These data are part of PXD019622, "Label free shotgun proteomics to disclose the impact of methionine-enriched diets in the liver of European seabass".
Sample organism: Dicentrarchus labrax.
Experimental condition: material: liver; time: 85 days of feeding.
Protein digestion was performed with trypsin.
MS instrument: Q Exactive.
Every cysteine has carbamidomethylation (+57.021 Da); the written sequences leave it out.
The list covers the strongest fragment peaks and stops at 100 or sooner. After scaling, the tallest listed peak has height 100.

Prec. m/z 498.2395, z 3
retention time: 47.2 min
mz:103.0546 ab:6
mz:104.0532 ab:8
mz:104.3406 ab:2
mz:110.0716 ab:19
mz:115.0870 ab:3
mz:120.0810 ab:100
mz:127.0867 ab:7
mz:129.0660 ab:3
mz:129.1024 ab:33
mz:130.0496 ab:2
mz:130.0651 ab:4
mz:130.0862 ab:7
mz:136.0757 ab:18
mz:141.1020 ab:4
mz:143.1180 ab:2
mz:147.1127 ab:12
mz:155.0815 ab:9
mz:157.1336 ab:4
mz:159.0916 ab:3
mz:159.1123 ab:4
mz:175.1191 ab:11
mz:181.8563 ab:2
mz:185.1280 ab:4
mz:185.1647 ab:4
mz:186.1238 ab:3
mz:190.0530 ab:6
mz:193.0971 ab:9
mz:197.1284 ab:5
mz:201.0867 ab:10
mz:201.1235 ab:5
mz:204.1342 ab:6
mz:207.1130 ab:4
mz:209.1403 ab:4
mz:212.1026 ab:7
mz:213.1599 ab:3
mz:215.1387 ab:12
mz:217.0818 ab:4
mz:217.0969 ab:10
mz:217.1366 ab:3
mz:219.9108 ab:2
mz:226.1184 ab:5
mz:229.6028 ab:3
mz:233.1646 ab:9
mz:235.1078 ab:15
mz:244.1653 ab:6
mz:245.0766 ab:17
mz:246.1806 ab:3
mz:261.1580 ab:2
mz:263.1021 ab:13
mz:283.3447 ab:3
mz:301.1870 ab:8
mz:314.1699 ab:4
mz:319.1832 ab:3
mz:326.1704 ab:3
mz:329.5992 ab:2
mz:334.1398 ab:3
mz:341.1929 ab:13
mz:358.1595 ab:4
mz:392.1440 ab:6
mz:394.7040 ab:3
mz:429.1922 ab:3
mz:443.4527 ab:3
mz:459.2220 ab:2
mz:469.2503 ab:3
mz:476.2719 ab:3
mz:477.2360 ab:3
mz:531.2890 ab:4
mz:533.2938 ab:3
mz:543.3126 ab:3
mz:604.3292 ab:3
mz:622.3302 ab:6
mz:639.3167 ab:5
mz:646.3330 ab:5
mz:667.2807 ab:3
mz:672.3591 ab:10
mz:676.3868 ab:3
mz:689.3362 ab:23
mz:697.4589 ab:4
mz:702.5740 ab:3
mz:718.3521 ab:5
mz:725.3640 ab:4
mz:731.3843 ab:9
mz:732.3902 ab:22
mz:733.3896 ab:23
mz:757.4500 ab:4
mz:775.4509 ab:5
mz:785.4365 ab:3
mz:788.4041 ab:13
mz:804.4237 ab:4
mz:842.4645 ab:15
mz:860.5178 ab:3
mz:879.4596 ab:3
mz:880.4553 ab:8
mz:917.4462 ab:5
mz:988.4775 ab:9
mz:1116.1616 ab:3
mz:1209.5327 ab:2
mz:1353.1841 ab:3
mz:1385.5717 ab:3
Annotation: 110.0716 immonium H, 120.0810 immonium F, 129.1024 y1-H2O, 130.0862 y1-NH3, 136.0757 immonium Y, 147.1127 y1, 186.1238 y2-H2O, 204.1342 y2, 235.1078 a2, 263.1021 b2, 314.1699 internal EIA, 341.1929 y3, 358.1595 internal DEI, 392.1440 b3, 394.7040 y7^2, 459.2220 y8^2, 469.2503 y4, 689.3362 y6, 788.4041 y7, 917.4462 y8, 988.4775 y9
Interpretation: FDEIAEVGYQHGK 99%
Mods: none
Elemental formula: C67H97N17O22
Calculated monoisotopic mass: 1491.6994 Da
Error: -1.8 ppm
Share of listed intensity explained: 43%
Cleavages seen: 10 of 12
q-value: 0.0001
Precursor neutral mass: 1491.697 Da
Stretches of unproven order: F1-D2, G8-Y9